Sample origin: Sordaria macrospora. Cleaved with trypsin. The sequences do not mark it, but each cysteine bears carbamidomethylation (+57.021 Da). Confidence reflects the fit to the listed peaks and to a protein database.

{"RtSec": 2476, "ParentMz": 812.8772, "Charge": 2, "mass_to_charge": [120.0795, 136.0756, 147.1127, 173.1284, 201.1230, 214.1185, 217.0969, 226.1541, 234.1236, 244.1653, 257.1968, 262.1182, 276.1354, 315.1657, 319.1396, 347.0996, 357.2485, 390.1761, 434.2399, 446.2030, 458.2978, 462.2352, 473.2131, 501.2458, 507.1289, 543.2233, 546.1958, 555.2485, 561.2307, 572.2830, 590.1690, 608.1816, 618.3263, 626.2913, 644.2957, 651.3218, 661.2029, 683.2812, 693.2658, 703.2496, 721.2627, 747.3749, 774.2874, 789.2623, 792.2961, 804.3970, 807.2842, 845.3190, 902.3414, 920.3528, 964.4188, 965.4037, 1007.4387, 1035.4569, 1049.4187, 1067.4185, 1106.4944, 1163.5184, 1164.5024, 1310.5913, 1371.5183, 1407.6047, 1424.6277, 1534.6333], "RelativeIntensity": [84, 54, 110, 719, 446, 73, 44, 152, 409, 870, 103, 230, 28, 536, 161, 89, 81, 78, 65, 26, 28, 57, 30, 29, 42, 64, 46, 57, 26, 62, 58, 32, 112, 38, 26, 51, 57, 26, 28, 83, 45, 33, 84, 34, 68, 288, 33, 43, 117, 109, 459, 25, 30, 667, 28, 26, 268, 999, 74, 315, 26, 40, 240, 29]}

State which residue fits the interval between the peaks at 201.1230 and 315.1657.
Delta = 114.0427; match: asparagine (N) (residue mass 114.0429).

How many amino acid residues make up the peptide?
It has 15 residues.

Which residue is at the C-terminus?
K, that is, lysine.

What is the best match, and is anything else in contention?
TVNFGAACGECTIPK
Conf.: firm

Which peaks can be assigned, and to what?
1163.5184 is y11 | 244.1653 is y2 | 173.1284 is a2 | 1035.4569 is y9 | 315.1657 is b3 | 964.4188 is y8 | 201.1230 is b2 | 234.1236 is NF-CO internal | 1310.5913 is y12 | 804.3970 is y7 | 1106.4944 is y10 | 1424.6277 is y13 | 262.1182 is NF internal | 319.1396 is NFG internal | 226.1541 is y2-H2O | 618.3263 is y5 | 147.1127 is y1 | 347.0996 is CGE internal | 120.0795 is F immonium | 357.2485 is y3 | 390.1761 is NFGA internal | 214.1185 is VN internal | 434.2399 is a4 | 572.2830 is b6-H2O | 462.2352 is b4 | 507.1289 is CGEC internal | 1407.6047 is y13-NH3 | 747.3749 is y6 | 501.2458 is b5-H2O | 458.2978 is y4 | 276.1354 is FGA internal | 644.2957 is b7-NH3